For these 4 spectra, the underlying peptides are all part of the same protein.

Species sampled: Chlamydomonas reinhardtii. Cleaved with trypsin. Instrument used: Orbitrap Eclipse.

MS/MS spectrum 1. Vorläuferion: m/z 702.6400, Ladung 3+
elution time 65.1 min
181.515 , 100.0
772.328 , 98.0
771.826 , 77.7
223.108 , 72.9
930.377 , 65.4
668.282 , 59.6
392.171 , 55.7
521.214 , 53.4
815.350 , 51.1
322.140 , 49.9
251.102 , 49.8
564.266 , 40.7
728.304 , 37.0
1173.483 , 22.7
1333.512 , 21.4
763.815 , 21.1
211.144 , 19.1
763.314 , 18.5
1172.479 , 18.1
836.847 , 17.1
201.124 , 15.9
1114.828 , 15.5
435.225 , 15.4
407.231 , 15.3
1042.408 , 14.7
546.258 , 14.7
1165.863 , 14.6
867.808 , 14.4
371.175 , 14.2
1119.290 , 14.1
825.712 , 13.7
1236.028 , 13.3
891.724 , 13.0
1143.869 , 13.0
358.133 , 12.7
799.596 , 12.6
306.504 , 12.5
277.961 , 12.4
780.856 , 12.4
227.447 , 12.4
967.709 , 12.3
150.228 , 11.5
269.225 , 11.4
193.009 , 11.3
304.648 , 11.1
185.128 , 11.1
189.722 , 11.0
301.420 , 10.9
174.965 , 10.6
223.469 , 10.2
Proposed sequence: SYALEPLC[Carbamidomethyl]NQDFFEGC[Carbamidomethyl]R
ID confidence: very strong, 99%
Fragment matches:
  392.171 y3+
  521.214 y4+
  668.282 y5+
  815.350 y6+
  930.377 y7+
  1172.479 y9+
  771.826 y12++
  251.102 b2+
  322.140 b3+
  435.225 b4+
  564.266 b5+
  763.314 y12-NH3++
  546.258 b5-H2O+
  223.108 a2+
  407.231 a4+
  185.128 internal AL
  211.144 internal PL
  358.133 internal NQD
  371.175 internal PLC[Carbamidomethyl]
  728.304 internal PLC[Carbamidomethyl]NQD
  763.815 y12-NH3++ iso1
  772.328 y12++ iso1
  1173.483 y9+ iso1

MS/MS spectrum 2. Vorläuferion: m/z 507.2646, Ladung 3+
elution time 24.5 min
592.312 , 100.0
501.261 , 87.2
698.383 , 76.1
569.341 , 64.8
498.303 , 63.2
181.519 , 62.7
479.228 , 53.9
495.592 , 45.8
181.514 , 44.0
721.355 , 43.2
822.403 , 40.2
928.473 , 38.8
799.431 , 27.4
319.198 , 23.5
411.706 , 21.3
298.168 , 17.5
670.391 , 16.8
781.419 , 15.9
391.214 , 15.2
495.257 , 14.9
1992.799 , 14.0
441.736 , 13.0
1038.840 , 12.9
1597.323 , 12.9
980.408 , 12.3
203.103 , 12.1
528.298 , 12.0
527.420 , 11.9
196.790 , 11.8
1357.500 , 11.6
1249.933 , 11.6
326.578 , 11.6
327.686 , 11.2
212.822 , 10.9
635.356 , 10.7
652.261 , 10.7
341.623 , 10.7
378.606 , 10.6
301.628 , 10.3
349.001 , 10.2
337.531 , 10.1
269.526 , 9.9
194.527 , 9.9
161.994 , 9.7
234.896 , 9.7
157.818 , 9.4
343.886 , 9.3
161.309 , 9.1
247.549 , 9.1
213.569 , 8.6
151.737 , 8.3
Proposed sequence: VRLEAETELC[Carbamidomethyl]TAK
ID confidence: very strong, 99%
Fragment matches:
  319.198 y3+
  479.228 y4+
  592.312 y5+
  721.355 y6+
  822.403 y7+
  411.706 y7++
  498.303 b4+
  569.341 b5+
  698.383 b6+
  799.431 b7+
  928.473 b8+
  781.419 b7-H2O+
  391.214 b7-H2O++
  670.391 a6+
  501.261 parent-H2O+++

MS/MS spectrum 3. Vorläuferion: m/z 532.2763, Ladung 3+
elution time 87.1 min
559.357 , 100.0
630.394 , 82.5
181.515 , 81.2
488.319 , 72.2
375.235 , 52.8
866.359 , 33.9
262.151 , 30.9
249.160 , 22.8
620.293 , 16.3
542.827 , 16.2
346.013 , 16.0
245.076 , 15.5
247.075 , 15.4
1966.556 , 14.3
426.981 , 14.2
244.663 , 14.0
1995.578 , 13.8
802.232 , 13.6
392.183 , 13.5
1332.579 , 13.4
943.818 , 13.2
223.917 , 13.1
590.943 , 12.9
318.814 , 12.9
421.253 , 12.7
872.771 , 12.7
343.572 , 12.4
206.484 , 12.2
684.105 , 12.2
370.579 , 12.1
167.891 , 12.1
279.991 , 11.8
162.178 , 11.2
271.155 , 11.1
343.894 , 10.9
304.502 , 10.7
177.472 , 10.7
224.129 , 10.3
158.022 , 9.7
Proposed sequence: LYDEVMDVAALLSR
ID confidence: very strong, 99%
Fragment matches:
  262.151 y2+
  375.235 y3+
  488.319 y4+
  244.663 y4++
  559.357 y5+
  630.394 y6+
  392.183 b3+
  620.293 b5+
  866.359 b7+
  249.160 a2+
  245.076 internal DE
  247.075 internal MD

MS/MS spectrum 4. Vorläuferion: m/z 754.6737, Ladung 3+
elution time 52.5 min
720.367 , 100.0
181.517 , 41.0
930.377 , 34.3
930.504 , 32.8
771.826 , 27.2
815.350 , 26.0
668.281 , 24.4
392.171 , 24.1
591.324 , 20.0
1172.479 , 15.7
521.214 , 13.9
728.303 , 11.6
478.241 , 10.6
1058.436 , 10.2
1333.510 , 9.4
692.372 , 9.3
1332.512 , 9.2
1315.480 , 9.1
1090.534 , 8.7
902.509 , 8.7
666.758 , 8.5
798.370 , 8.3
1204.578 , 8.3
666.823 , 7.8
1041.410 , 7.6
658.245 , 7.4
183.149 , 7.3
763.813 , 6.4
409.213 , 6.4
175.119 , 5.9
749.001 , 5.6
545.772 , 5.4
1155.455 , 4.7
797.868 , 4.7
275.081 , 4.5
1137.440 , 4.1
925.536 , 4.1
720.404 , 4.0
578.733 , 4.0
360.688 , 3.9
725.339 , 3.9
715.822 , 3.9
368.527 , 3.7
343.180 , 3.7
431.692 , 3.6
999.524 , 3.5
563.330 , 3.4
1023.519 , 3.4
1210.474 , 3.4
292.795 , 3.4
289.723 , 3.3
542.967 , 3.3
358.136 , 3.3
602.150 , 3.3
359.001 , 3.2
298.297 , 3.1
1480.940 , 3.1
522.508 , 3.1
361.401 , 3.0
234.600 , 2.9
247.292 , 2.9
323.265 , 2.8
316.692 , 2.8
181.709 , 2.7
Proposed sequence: RSYALEPLC[Carbamidomethyl]NQDFFEGC[Carbamidomethyl]R
ID confidence: very strong, 99%
Fragment matches:
  175.119 y1+
  392.171 y3+
  521.214 y4+
  668.281 y5+
  815.350 y6+
  930.377 y7+
  1058.436 y8+
  1172.479 y9+
  1332.512 y10+
  666.758 y10++
  771.826 y12++
  478.241 b4+
  591.324 b5+
  720.367 b6+
  360.688 b6++
  409.213 b7++
  930.504 b8+
  1090.534 b9+
  545.772 b9++
  1204.578 b10+
  666.823 b11++
  797.868 b13++
  1041.410 y8-NH3+
  1155.455 y9-NH3+
  1315.480 y10-NH3+
  658.245 y10-NH3++
  715.822 b12-NH3++
  563.330 a5+
  692.372 a6+
  902.509 a8+
  749.001 parent-NH3+++
  275.081 internal C[Carbamidomethyl]N
  358.136 internal NQD
  728.303 internal PLC[Carbamidomethyl]NQD
  798.370 b13++ iso1
  1333.510 y10+ iso1

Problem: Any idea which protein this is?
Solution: AAA+ ATPase domain-containing protein (CHLRE_02g107050v5, A0A2K3E2P7).